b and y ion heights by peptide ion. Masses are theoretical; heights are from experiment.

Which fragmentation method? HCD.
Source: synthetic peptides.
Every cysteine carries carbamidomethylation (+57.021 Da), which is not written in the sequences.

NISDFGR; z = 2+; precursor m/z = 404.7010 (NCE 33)
	175.119:49 "y1"
	228.134:8 "b2"
	232.140:15 "y2"
	315.166:1 "b3"
	379.209:100 "y3"
	494.236:15 "y4"
	581.268:95 "y5"
	694.352:7 "y6"

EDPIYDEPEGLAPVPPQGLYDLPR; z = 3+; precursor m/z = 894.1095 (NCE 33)
	175.119:10 "y1"
	245.077:4 "b2"
	272.172:4 "y2"
	342.130:3 "b3"
	385.256:19 "y3"
	455.214:5 "b4"
	500.283:3 "y4"
	529.785:19 "y9^2"
	578.311:100 "y10^2"
	618.277:9 "b5"
	663.346:5 "y5"
	833.452:14 "y7"
	862.346:8 "b7"
	961.510:8 "y8"
	1058.563:19 "y9"
	1145.463:8 "b10"
	1155.616:59 "y10"
	1258.547:5 "b11"
	1329.584:5 "b12"
	1351.737:19 "y12"

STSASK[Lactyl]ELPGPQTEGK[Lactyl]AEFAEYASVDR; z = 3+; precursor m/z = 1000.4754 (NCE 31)
	175.119:100 "y1"
	189.087:6 "b2"
	195.111:4 "y3^2"
	276.119:6 "b3"
	290.146:49 "y2"
	347.156:18 "b4"
	382.177:8 "b7^2"
	389.214:12 "y3"
	434.188:2 "b5"
	476.246:50 "y4"
	487.245:2 "b9^2"
	529.251:10 "y9^2"
	547.283:38 "y5"
	564.283:4 "b11^2"
	634.304:3 "b6"
	710.347:46 "y6"
	763.347:20 "b7"
	822.381:12 "y14^2"
	839.389:80 "y7"
	876.431:45 "b8"
	910.427:88 "y8"
	971.966:6 "b18^2"
	985.461:19 "y17^2"
	1057.495:92 "y9"
	1062.498:86 "y19^2"
	1119.040:12 "y20^2"
	1127.558:11 "b11"
	1186.537:57 "y10"
	1257.575:54 "y11"
	1327.135:4 "y23^2"
	1356.664:2 "b13"
	1362.654:7 "y24^2"
	1485.707:8 "b14"
	1514.712:13 "y13"
	1542.728:8 "b15"

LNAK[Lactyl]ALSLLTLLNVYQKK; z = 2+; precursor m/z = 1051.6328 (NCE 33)
	147.113:26 "y1"
	228.134:21 "b2"
	275.208:25 "y2"
	299.171:50 "b3"
	499.287:16 "b4"
	566.330:38 "y4"
	570.325:20 "b5"
	665.398:8 "y5"
	779.441:17 "y6"
	850.503:100 "b15^2"
	892.525:15 "y7"
	1005.609:15 "y8"
	1532.941:23 "y13"

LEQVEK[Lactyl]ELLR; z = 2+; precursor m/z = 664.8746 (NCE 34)
	175.119:30 "y1"
	243.134:33 "b2"
	288.203:18 "y2"
	365.727:2 "y5^2"
	371.193:32 "b3"
	401.287:23 "y3"
	470.261:4 "b4"
	479.782:2 "y7^2"
	530.330:30 "y4"
	730.446:47 "y5"
	859.488:100 "y6"
	928.462:1 "b7"
	958.557:88 "y7"
	1086.615:63 "y8"
	1215.658:12 "y9"

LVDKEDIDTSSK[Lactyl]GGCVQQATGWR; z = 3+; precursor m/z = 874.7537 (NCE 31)
	175.119:100 "y1"
	213.160:23 "b2"
	328.187:45 "b3"
	361.198:12 "y2"
	418.220:68 "y3"
	515.259:5 "b9^2"
	519.267:50 "y4"
	585.324:13 "b5"
	590.305:57 "y5"
	700.351:84 "b6"
	710.344:2 "y12^2"
	718.363:85 "y6"
	813.435:47 "b7"
	846.422:37 "y7"
	888.920:7 "b16^2"
	928.462:10 "b8"
	945.490:28 "y8"
	961.955:2 "y17^2"
	1029.510:57 "b9"
	1116.542:10 "b10"
	1203.574:20 "b11"
	1219.564:31 "y11"
	1224.571:7 "b22^2"
	1460.712:5 "b13"

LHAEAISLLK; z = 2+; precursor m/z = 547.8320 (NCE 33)
	147.113:43 "y1"
	251.150:100 "b2"
	260.197:18 "y2"
	322.187:21 "b3"
	373.281:7 "y3"
	451.230:4 "b4"
	460.313:13 "y4"
	491.290:73 "y9^2"
	522.267:11 "b5"
	573.397:5 "y5"
	635.351:9 "b6"
	644.434:8 "y6"
	722.383:16 "b7"
	773.477:19 "y7"
	835.467:13 "b8"
	844.514:81 "y8"

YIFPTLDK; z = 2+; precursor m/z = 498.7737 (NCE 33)
	147.113:9 "y1"
	262.140:16 "y2"
	277.155:32 "b2"
	287.166:10 "y5^2"
	360.700:5 "y6^2"
	375.224:21 "y3"
	476.271:19 "y4"
	573.324:73 "y5"
	720.393:100 "y6"
	833.477:9 "y7"

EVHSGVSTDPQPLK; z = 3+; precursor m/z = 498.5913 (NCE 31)
	147.113:28 "y1"
	255.619:1 "b5^2"
	260.197:5 "y2"
	291.684:45 "y5^2"
	305.153:2 "b6^2"
	348.669:1 "b7^2"
	357.250:92 "y3"
	366.177:11 "b3"
	399.193:2 "b8^2"
	399.721:1 "y7^2"
	443.237:8 "y8^2"
	453.209:5 "b4"
	485.308:4 "y4"
	505.233:1 "b10^2"
	510.231:19 "b5"
	521.282:1 "y10^2"
	569.262:1 "b11^2"
	582.361:100 "y5"
	609.299:32 "b6"
	633.328:1 "y12^2"
	674.331:1 "b13^2"
	682.862:1 "y13^2"
	696.331:11 "b7"
	697.388:14 "y6"
	797.379:6 "b8"
	798.436:9 "y7"
	885.468:6 "y8"
	912.406:8 "b9"
	1009.458:1 "b10"
	1137.517:2 "b11"

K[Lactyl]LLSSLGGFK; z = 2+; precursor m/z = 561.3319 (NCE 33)
	147.113:5 "y1"
	261.158:1 "y5^2"
	294.181:4 "y2"
	314.207:24 "b2"
	351.203:7 "y3"
	408.224:17 "y4"
	427.292:14 "b3"
	514.324:1 "b4"
	521.308:6 "y5"
	608.340:13 "y6"
	695.372:45 "y7"
	808.456:100 "y8"
	921.540:24 "y9"